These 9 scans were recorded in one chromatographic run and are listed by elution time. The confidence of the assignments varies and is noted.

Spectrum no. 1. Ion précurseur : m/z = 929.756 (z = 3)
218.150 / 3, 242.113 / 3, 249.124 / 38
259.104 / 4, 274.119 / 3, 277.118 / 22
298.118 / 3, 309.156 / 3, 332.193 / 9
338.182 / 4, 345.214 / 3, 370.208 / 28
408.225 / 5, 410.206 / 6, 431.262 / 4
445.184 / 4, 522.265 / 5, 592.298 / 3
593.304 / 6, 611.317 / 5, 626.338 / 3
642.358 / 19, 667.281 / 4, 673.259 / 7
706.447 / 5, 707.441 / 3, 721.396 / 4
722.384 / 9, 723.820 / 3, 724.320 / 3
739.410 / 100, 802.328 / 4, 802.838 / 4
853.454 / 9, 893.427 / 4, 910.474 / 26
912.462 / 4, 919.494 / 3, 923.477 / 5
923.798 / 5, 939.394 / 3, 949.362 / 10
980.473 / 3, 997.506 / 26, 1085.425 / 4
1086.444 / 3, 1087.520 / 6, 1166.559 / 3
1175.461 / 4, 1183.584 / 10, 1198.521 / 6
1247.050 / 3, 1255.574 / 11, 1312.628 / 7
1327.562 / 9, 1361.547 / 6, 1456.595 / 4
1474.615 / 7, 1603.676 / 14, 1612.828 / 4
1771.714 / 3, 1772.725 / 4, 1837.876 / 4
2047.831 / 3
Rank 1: FEN(deam)GDFTHPEWIEWSGNPPNVNAK as its M+1 isotope, probability 90%
PTMs: deamidation on N3 | Explained intensity: 77% | Backbone bonds with an ion: 14 of 23 | Protein match: Glycoside hydrolase family protein 48 (PSYICH_LOCUS4914, A0A9P0CRY6) | Neutral mass: 2786.246 Da (M+1 peak)
Identified fragments: y2 (218.150), a2 (249.124), b2-H2O (259.104), int WS (274.119), b2 (277.118), int NPP (309.156), y3 (332.193), y7^2 (370.208), int PPNV (408.225), y4 (431.262), int WSGN (445.184), int PPNVN (522.265), y11^2 (592.298), int PPNVNA (593.304), y6 (642.358), y7-NH3 (722.384), y7 (739.410), y8 (853.454), y9 (910.474), b8 (949.362), y10-NH3 (980.473), y10 (997.506), y11-NH3 (1166.559), b10 (1175.461), y11 (1183.584), y22-NH3^2 (1247.050), y22^2 (1255.574), y12 (1312.628), b11 (1361.547), b12 (1474.615), b13 (1603.676), b14-NH3 (1772.725), y16 (1837.876), b17 (2047.831)

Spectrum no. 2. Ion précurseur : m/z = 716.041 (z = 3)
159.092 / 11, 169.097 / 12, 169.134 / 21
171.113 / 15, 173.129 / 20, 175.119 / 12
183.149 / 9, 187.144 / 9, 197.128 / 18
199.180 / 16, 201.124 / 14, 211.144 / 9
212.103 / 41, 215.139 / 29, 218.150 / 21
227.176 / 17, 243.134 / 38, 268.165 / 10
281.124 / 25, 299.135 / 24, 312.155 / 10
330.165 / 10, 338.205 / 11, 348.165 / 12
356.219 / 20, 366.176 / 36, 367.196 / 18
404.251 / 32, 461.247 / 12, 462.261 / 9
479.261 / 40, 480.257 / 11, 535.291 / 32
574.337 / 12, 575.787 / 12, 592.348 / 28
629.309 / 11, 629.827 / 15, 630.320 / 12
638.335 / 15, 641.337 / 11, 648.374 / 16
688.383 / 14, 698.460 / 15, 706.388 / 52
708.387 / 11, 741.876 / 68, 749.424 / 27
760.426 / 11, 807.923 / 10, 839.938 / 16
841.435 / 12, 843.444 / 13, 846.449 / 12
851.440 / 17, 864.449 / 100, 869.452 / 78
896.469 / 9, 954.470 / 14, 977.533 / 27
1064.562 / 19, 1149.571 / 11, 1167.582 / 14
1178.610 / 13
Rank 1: EVHLINYPNSIDTLMSVAK as its M+2 isotope, probability 99%
PTMs: none | Explained intensity: 66% | Backbone bonds with an ion: 14 of 18 | Protein match: CRAL-TRIO domain-containing protein (PSYICH_LOCUS8586, A0A9P0D0X1) | Neutral mass: 2145.101 Da (M+2 peak)
Identified fragments: int VA (171.113), int TL-CO (187.144), int TL-H2O (197.128), int LI-CO (199.180), a2 (201.124), int PN (212.103), int TL (215.139), y2 (218.150), int LI (227.176), int PNS-H2O (281.124), int PNS (299.135), int IDT-H2O (312.155), int IDT (330.165), b3-H2O (348.165), b3 (366.176), y4 (404.251), b4-H2O (461.247), b4 (479.261), y5 (535.291), b5-H2O (574.337), b5 (592.348), y12-NH3^2 (629.827), y12^2 (638.335), y6 (648.374), b6-H2O (688.383), b6 (706.388), y7 (749.424), b7-H2O (851.440), y8 (864.449), b7 (869.452), y9 (977.533), y10 (1064.562), b10-H2O (1149.571), b10 (1167.582), y11 (1178.610)

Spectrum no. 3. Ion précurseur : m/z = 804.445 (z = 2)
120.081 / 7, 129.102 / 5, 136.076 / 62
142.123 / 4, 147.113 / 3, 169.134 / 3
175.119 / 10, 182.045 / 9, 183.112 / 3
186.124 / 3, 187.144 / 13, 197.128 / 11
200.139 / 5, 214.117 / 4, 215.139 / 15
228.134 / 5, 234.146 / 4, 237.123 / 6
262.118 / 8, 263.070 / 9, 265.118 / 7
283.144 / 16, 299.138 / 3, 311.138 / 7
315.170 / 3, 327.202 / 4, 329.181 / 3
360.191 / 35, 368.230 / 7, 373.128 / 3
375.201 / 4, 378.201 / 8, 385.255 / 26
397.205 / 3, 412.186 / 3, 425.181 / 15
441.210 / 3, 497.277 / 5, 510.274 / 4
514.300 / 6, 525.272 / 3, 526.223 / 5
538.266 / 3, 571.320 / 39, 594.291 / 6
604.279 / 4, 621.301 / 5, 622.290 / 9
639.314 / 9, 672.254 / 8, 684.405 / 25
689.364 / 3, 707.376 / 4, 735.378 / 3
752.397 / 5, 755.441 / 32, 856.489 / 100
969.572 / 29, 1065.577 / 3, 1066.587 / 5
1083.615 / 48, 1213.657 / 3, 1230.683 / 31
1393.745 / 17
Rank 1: LTYFNITALGEPVR(me), probability 30% or LTYFNITALGE(me)PVR, probability 10%
Neutral mass: 1606.875 Da
Identified fragments (first sequence): immonium F (120.081), immonium Y (136.076), a2 (187.144), b2-H2O (197.128), int NI-CO (200.139), b2 (215.139), int NI (228.134), int TY-CO (237.123), int FN (262.118), int TY (265.118), int YF-CO (283.144), int YF (311.138), int NIT (329.181), b3-H2O (360.191), y3-NH3 (368.230), int FNI (375.201), b3 (378.201), y3 (385.255), int LGEP (397.205), int TYF (412.186), int YFN (425.181), y4-NH3 (497.277), y4 (514.300), b4 (525.272), int YFNI (538.266), y5 (571.320), b5-H2O (621.301), b5-NH3 (622.290), b5 (639.314), y6 (684.405), b6-NH3 (735.378), b6 (752.397), y7 (755.441), y8 (856.489), y9 (969.572), y10-NH3 (1066.587), y10 (1083.615), y11-NH3 (1213.657), y11 (1230.683), y12 (1393.745)

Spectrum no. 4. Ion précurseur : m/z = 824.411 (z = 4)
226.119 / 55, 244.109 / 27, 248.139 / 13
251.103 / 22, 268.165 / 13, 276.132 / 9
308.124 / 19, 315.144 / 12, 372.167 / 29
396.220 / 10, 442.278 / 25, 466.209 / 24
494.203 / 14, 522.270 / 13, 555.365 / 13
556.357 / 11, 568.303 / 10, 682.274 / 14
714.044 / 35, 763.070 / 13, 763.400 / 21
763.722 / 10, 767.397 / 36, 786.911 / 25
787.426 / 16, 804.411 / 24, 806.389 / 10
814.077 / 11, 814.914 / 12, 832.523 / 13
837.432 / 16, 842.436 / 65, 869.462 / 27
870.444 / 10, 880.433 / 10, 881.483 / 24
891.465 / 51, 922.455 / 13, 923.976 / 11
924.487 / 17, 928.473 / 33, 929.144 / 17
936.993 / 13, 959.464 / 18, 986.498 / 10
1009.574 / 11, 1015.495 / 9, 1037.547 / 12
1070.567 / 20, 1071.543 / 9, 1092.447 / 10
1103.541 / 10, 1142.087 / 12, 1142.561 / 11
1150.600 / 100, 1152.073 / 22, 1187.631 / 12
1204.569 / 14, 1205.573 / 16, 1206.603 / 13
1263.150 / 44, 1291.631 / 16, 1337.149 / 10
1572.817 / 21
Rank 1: SYGWQFPQPENISHNWEALKDAIQGHIK as its M+1 isotope, probability 90%
PTMs: none | Explained intensity: 37% | Backbone bonds with an ion: 10 of 27 | Protein match: thioredoxin-disulfide reductase (NADPH) (PSYICH_LOCUS8574, A0A9P0GGZ1) | Neutral mass: 3293.615 Da (M+1 peak)
Identified fragments: b2 (251.103), b3 (308.124), int GWQ (372.167), a4 (466.209), b4 (494.203), y20^3 (767.397), y22^3 (842.436), y8 (881.483), y23^3 (891.465), y16^2 (923.976), y9 (1009.574), y18^2 (1037.547), y20-NH3^2 (1142.087), y20^2 (1150.600), y22^2 (1263.150)

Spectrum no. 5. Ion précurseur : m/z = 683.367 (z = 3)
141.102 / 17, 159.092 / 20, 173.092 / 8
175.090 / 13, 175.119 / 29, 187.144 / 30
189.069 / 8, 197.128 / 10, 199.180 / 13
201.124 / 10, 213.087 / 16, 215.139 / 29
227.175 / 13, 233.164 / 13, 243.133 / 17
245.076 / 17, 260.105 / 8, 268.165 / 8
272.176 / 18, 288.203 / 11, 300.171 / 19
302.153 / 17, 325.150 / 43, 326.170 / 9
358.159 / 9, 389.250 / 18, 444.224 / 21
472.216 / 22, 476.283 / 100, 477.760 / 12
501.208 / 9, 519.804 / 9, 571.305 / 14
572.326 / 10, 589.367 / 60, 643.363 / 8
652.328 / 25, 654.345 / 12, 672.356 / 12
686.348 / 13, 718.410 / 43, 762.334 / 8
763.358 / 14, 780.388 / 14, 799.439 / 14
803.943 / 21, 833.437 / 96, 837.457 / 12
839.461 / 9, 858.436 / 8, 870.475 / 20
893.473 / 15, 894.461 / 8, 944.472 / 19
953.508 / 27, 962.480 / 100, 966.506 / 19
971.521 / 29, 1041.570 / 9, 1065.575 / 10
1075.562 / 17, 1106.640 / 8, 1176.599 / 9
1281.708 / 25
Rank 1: LWKEELATIEDEISTLR as its M+2 isotope, probability 99%
PTMs: none | Explained intensity: 63% | Backbone bonds with an ion: 13 of 16 | Protein match: Tumor protein D54 (PSYICH_LOCUS259, A0A9P0CBI6) | Neutral mass: 2047.079 Da (M+2 peak)
Identified fragments: immonium W (159.092), int AT (173.092), y1 (175.119), int TI-CO (187.144), int TI-H2O (197.128), int IS (201.124), int TI (215.139), int EL (243.133), int ED (245.076), a2 (272.176), y2 (288.203), b2 (300.171), int IED (358.159), y3 (389.250), int WKE (444.224), y4 (476.283), y5 (589.367), y12-NH3^2 (672.356), b5 (686.348), y6 (718.410), b6 (799.439), y7 (833.437), b7 (870.475), y8-H2O (944.472), b8-H2O (953.508), y8 (962.480), b8 (971.521), y9 (1075.562)

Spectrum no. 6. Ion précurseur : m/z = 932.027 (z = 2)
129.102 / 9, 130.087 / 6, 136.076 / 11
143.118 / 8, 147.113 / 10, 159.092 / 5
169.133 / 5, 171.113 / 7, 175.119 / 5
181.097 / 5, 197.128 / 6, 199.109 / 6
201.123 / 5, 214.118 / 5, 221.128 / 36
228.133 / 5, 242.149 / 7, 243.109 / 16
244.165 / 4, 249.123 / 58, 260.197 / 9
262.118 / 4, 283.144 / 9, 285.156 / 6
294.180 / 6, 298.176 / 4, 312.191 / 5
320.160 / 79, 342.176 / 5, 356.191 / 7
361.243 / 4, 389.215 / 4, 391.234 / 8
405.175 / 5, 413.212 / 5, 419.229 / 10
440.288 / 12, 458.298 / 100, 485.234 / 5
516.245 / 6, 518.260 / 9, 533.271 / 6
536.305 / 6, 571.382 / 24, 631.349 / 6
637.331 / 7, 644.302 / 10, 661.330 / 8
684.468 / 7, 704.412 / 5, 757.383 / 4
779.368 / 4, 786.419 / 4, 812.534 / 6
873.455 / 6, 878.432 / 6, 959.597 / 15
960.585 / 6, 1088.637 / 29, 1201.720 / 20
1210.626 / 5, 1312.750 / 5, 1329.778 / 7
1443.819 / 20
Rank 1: TFAVNQIEFQILPTIK as its M+1 isotope, probability 99%
PTMs: none | Explained intensity: 84% | Backbone bonds with an ion: 13 of 15 | Protein match: Ku70/Ku80 N-terminal alpha/beta domain-containing protein (PSYICH_LOCUS2749, A0A9P0G3W2) | Neutral mass: 1862.039 Da (M+1 peak)
Identified fragments: y1-H2O (129.102), y1-NH3 (130.087), int AV-CO (143.118), y1 (147.113), int AV (171.113), int PT-H2O (181.097), int PT (199.109), int VN (214.118), a2 (221.128), int QI (242.149), int NQ (243.109), b2 (249.123), y2 (260.197), int AVN (285.156), int LPT-H2O (294.180), int LPT (312.191), b3 (320.160), int VNQ (342.176), int NQI (356.191), y3 (361.243), int FQI (389.215), a4 (391.234), int EFQ (405.175), int AVNQ (413.212), b4 (419.229), y4-H2O (440.288), y4 (458.298), int NQIE (485.234), b5-NH3 (516.245), int QIEF (518.260), b5 (533.271), y9-NH3^2 (536.305), y5 (571.382), b6-NH3 (644.302), b6 (661.330), y6 (684.468), b7-NH3 (757.383), y8 (959.597), y9 (1088.637), y10 (1201.720), y11-NH3 (1312.750), y11 (1329.778), y12 (1443.819)

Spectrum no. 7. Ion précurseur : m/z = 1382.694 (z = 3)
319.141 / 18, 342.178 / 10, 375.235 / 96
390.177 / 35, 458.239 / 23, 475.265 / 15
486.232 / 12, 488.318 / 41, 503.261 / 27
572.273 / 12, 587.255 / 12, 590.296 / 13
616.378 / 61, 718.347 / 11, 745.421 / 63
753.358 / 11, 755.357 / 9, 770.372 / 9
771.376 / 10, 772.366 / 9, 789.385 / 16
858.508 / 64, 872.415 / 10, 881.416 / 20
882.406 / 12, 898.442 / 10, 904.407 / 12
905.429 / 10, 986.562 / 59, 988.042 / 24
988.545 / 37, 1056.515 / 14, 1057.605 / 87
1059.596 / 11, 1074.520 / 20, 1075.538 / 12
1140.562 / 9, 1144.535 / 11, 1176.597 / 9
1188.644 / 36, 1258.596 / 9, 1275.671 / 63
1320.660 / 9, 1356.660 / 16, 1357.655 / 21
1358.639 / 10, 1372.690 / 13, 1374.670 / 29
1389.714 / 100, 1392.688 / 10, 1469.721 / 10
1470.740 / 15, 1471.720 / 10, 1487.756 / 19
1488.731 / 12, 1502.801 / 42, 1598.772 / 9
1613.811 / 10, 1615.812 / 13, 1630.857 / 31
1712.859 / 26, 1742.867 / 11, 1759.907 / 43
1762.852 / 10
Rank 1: GFNALSQAN(deam)GLSNVIQSNNLNNIEQLNSMAQLEQIISR as its M+2 isotope, probability 90%
PTMs: deamidation on N9 | Explained intensity: 76% | Backbone bonds with an ion: 24 of 37 | Protein match: Uncharacterized protein (PSYICH_LOCUS1829, A0A9P0CFR6) | Neutral mass: 4145.060 Da (M+2 peak)
Identified fragments: b3 (319.141), int NNL (342.178), y3 (375.235), b4 (390.177), a5 (475.265), b5-NH3 (486.232), y4 (488.318), b5 (503.261), b6 (590.296), y5 (616.378), b7 (718.347), y6 (745.421), b8-H2O (771.376), b8-NH3 (772.366), b8 (789.385), y7 (858.508), b9 (904.407), y8 (986.562), b11-H2O (1056.515), y9 (1057.605), b11 (1074.520), b12-NH3 (1144.535), y10 (1188.644), y11 (1275.671), y23-NH3^2 (1320.660), b14-H2O (1356.660), b14-NH3 (1357.655), y12-NH3 (1372.690), b14 (1374.670), y12 (1389.714), b15 (1487.756), y13 (1502.801), b16-NH3 (1598.772), b16 (1615.812), y14 (1630.857), y15-NH3 (1742.867), y15 (1759.907)

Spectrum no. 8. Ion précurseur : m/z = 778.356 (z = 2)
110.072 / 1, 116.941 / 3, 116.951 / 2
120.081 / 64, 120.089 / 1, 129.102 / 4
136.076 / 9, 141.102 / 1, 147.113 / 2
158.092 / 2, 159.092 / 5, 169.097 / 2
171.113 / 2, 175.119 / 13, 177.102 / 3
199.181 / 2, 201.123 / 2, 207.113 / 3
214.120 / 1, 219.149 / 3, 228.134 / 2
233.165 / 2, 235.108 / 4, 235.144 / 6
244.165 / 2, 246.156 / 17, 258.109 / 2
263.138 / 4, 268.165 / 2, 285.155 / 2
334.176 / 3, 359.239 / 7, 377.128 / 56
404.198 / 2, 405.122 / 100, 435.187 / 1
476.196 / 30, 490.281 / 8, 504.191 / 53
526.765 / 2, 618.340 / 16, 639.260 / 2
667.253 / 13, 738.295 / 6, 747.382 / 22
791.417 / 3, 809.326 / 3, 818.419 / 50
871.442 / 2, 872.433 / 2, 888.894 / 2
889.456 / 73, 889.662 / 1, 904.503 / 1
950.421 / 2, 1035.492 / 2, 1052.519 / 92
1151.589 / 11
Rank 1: C(pyrocam)GGFVYAAEQMLAR, probability 70%
Neutral mass: 1554.697 Da
Identified fragments: immonium F (120.081), immonium Y (136.076), y1-NH3 (158.092), y1 (175.119), int YA-CO (207.113), int YA (235.108), int VY-CO (235.144), y2 (246.156), int EQ (258.109), int VY (263.138), int VYA (334.176), y3 (359.239), a4 (377.128), b4 (405.122), int YAAE (435.187), a5 (476.196), y4 (490.281), b5 (504.191), y9^2 (526.765), y5 (618.340), a6 (639.260), b6 (667.253), b7 (738.295), y6 (747.382), b8 (809.326), y7 (818.419), y8-H2O (871.442), y8-NH3 (872.433), y8 (889.456), y9-NH3 (1035.492), y9 (1052.519), y10 (1151.589)

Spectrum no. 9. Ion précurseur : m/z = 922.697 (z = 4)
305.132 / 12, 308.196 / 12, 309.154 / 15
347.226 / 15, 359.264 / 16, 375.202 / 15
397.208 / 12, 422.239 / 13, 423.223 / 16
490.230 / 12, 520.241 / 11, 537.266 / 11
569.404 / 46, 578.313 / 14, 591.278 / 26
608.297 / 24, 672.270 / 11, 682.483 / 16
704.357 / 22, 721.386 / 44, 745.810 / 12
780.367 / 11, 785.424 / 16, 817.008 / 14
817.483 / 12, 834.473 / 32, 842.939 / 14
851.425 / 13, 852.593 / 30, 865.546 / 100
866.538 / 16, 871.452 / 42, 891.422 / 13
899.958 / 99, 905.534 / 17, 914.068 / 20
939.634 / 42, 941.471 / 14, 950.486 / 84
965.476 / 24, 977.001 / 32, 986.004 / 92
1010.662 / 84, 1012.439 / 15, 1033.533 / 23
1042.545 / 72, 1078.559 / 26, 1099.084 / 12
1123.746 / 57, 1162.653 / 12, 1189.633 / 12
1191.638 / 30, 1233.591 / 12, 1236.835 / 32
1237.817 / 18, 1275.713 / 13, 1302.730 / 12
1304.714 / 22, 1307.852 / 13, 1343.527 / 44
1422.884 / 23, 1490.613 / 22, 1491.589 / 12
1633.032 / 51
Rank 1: NIFDSSSNFDTDFLLATGGN(deam)GAHLLLNC(cam)LSGSSLK as its M+1 isotope, probability 90%
PTMs: deamidation on N20 and carbamidomethylation on C28 | Explained intensity: 46% | Backbone bonds with an ion: 21 of 34 | Protein match: Uncharacterized protein (PSYICH_LOCUS14928, A0A9P0GMS7) | Neutral mass: 3686.759 Da (M+1 peak)
Identified fragments: y3 (347.226), b3 (375.202), b4 (490.230), y6 (578.313), y13^2 (721.386), y15^2 (785.424), y16^2 (842.939), y8 (851.425), y17^2 (871.452), y18^2 (899.958), y27^3 (941.471), y19^2 (950.486), y9 (965.476), y20-H2O^2 (977.001), y20^2 (986.004), b9 (1012.439), y21-H2O^2 (1033.533), y21^2 (1042.545), y10 (1078.559), y22^2 (1099.084), y11 (1191.638), y12 (1304.714), b12 (1343.527), b13 (1490.613)

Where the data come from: Taxon: Psylliodes chrysocephalus. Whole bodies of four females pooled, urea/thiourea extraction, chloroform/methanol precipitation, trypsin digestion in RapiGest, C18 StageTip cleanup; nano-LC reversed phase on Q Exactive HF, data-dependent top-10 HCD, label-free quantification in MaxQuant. Conditions of this sample: material: whole body, adult females (pool of 4). enzyme=trypsin. Fragmentation type: HCD.